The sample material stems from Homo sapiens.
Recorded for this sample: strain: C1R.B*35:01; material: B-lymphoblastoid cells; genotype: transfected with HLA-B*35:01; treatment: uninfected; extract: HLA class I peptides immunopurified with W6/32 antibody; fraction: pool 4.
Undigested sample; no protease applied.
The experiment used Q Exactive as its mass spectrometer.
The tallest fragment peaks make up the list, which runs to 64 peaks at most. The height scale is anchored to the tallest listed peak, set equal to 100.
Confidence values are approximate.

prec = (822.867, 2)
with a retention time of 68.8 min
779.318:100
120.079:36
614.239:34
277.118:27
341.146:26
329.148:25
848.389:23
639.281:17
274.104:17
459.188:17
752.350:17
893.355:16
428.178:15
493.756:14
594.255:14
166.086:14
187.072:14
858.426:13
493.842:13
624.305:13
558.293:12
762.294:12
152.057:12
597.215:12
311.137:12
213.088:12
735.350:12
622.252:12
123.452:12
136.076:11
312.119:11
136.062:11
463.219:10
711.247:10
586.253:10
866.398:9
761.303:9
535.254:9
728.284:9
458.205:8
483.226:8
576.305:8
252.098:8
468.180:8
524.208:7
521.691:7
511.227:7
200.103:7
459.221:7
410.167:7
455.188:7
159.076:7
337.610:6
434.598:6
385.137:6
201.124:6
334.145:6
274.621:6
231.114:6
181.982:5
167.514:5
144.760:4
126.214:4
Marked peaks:
120.08 → immonium F
136.08 → immonium Y
159.08 → int. GE-CO
166.09 → y1
187.07 → int. GE
200.10 → b2
213.09 → int. PD
274.10 → int. SGE
277.12 → y2-H2O
311.14 → b3-H2O
312.12 → b3-NH3
329.15 → b3
334.15 → y3-H2O
341.15 → int. PDQ
428.18 → int. PDQS
455.19 → int. NPDQ
458.21 → b4-H2O
459.19 → b4-NH3
614.24 → int. PDQSGE
622.25 → b5-NH3
639.28 → b5
752.35 → b6
761.30 → y7-H2O
762.29 → y7-NH3
779.32 → y7
848.39 → b7-H2O
866.40 → b7
893.36 → y8
Possible identities:
- QAEFYLNPDQSGEF [90%]
Modified residues: none
Calculated mass: 1643.7104 Da
Share of listed intensity explained: 63%
Bond coverage: 6 of 13
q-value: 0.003
From protein: HLA class II histocompatibility antigen, DR alpha chain (HLA-DRA, P01903)
Observed mass: 1643.719 Da